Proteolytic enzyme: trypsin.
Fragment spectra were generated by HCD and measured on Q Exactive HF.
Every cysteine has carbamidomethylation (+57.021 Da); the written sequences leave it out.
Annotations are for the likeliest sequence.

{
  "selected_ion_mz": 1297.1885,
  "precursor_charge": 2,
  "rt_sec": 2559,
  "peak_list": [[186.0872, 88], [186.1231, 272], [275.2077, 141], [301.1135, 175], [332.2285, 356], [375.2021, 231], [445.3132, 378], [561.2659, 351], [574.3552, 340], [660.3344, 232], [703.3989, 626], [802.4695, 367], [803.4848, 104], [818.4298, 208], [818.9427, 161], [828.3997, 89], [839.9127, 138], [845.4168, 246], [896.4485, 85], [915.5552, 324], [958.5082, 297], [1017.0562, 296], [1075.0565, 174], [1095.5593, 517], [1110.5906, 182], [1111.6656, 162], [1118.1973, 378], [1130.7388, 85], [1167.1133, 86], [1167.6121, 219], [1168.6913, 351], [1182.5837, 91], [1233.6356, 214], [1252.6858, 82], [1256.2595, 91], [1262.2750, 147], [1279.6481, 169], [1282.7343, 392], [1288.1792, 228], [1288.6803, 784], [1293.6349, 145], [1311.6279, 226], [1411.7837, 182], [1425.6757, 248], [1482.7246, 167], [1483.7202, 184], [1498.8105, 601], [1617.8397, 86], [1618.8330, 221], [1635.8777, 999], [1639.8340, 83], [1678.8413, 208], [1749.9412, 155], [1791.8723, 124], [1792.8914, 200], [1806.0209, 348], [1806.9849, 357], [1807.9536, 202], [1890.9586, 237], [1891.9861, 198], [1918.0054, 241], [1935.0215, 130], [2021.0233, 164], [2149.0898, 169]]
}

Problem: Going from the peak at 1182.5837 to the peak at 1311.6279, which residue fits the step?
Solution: With a residue mass of 129.0426, glutamate (E) matches the gap of 129.0442.

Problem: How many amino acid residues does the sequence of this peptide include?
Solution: It has 24 residues.

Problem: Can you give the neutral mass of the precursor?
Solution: With 1.00728 as the proton mass, (m/z − 1.00728) × 2 = 2592.362 Da.

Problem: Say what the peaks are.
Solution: {"y15": 1635.8777, "precursor-NH3^2": 1288.6803, "y6": 703.3989, "y14": 1498.8105, "b10": 1095.5593, "y12": 1282.7343, "y4": 445.3132, "y7": 802.4695, "y3": 332.2285, "b5": 561.2659, "y11": 1168.6913, "y5": 574.3552, "y8": 915.5552, "b9": 958.5082, "y19^2": 1017.0562, "internal-GK": 186.1231, "b13": 1425.6757, "b8": 845.4168, "b18": 1890.9586, "b6": 660.3344, "b3": 375.2021, "precursor-H2O^2": 1288.1792, "b12": 1311.6279, "y15-NH3": 1618.8330, "y22^2 13C": 1167.6121, "b16": 1678.8413, "y15^2": 818.4298, "y13": 1411.7837, "internal-NAD": 301.1135, "b20": 2149.0898, "y10": 1111.6656, "b12-H2O": 1293.6349, "y2": 275.2077, "b16^2": 839.9127, "b17": 1791.8723, "b11": 1182.5837, "b8-NH3": 828.3997, "internal-NA": 186.0872, "y22^2": 1167.1133, "y15-H2O": 1617.8397, "b17^2": 896.4485}

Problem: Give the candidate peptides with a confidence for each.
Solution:
1. FLNADVQGIHSENGPVLVEELGKK [99%]

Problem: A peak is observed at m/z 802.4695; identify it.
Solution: That peak, m/z 802.4695, is y7: the last 7 residues (VEELGKK), charge 1+.

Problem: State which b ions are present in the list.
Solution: b3, b5, b6, b8, b9, b10, b11, b12, b13, b16, b17, b18 and b20.

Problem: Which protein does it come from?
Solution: OTU domain-containing protein 4 (OTUD4, Q01804), residues 300 to 323.

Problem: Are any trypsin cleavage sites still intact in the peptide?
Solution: Missed after K23; count 1.